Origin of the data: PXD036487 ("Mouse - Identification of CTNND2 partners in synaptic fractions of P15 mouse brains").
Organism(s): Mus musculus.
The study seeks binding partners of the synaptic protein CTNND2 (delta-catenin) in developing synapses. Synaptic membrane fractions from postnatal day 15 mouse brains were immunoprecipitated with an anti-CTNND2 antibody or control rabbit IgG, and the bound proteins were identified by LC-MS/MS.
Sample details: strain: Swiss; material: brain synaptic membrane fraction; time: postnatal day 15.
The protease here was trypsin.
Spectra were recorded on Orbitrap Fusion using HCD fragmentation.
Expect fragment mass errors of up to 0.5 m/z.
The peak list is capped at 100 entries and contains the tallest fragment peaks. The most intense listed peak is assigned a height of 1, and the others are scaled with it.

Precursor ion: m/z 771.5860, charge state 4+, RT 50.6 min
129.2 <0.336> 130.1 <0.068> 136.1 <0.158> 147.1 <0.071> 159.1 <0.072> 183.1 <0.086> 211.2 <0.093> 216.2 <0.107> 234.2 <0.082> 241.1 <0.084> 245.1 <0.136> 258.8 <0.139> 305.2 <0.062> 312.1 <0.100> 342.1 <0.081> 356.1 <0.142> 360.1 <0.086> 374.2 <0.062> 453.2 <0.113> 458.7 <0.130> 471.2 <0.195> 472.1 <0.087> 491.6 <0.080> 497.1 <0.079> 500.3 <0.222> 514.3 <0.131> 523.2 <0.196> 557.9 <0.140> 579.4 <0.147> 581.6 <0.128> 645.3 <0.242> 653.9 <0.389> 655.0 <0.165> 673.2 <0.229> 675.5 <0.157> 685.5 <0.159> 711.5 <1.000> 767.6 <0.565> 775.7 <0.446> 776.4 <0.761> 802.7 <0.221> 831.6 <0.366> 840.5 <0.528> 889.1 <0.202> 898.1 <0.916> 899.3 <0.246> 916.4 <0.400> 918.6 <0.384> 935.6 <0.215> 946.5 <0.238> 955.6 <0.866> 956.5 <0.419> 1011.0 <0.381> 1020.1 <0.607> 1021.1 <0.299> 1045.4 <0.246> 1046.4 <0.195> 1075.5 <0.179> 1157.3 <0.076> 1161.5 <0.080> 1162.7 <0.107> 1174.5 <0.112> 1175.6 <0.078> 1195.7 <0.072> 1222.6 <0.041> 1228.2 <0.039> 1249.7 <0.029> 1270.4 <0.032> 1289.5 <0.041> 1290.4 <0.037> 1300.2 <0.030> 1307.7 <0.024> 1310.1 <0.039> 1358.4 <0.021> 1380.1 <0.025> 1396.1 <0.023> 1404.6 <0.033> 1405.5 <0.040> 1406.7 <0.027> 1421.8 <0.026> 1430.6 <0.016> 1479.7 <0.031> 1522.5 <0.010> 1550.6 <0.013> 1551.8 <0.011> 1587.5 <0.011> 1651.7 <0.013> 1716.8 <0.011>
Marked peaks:
y1-H2O	129.2
Y immonium	136.1
y1	147.1
b2	216.2
y2	234.2
a3	245.1
y3	305.2
a4	342.1
b5-H2O	453.2
b9^2+	458.7
b5	471.2
y9^2+	500.3
b10^2+	523.2
b12^2+ or a7	645.3
y12^2+	653.9
b7	673.2
y13^2+	711.5
y14^2+	775.7
b15^2+ or y15-H2O^2+	831.6
y15^2+	840.5
y16-H2O^2+ or b16^2+	889.1
y16^2+	898.1
b9	916.4
y17-H2O^2+	946.5
y17^2+	955.6
y18-H2O^2+	1011.0
y18^2+	1020.1
b10	1045.4
b10 iso1	1046.4
y19-H2O^2+	1075.5
b11-NH3	1157.3
y10	1162.7
b11	1174.5
b11 iso1	1175.6
y11	1249.7
b12	1289.5
b12 iso1	1290.4
y13	1421.8
y14	1550.6
y14 iso1	1551.8
Likeliest peptide: KSGPTSDNEEEDDEEDGSYLHPSLFASK
Estimated confidence: secure
Modified residues: none; Precursor mass error: -0.5 ppm; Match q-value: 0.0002; From protein: Splicing factor, suppressor of white-apricot homolog (Sfswap, Q3USH5); Organism: Mus musculus; Observed mass: 3082.315 Da; Stretches of unproven order: K1-S2, G3-T5, S6-D7, N8-E9, L20-F25